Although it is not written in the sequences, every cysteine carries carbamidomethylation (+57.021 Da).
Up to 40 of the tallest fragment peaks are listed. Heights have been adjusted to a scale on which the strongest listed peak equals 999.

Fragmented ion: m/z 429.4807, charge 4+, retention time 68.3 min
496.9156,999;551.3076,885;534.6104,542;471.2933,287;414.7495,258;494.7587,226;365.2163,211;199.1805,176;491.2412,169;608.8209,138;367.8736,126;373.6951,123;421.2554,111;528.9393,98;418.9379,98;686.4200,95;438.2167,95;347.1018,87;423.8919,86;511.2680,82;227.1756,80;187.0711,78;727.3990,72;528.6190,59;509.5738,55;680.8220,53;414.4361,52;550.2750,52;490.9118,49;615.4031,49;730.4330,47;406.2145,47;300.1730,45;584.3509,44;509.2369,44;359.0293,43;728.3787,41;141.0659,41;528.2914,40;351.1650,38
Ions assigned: int. EG = 187.0711, a2 = 199.1805, b2 = 227.1756, b5^2+ = 300.1730, y6^2+ = 373.6951, b10^3+ = 423.8919, y7^2+ = 438.2167, y8^2+ = 494.7587, y12^3+ = 496.9156, y13^3+ = 534.6104, y9-NH3^2+ = 550.2750, y11^2+ = 680.8220, b6 = 727.3990, y6-H2O = 728.3787
Putative IDs:
1) LIKEDQIEYHEGLK, probability 0.99
PTMs: none
Formula: C77H123N19O25
Precursor error: -0.0 ppm
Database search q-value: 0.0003
Protein match: Dedicator of cytokinesis protein 11 (Dock11, A2AF47)
Position in protein: 2004-2017
Taxon: Mus musculus
Precursor neutral mass: 1713.894 Da

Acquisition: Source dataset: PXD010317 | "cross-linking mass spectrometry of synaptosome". Origin (species): Mus musculus. The sample: run type: fraction series; strain: C57BL/6; material: hippocampus; extract: synaptosome fraction; treatment: DSSO cross-linking; fraction: SCX fraction 19. Digestion was done with trypsin. Note that the data were acquired on LTQ Orbitrap Elite with CID fragmentation.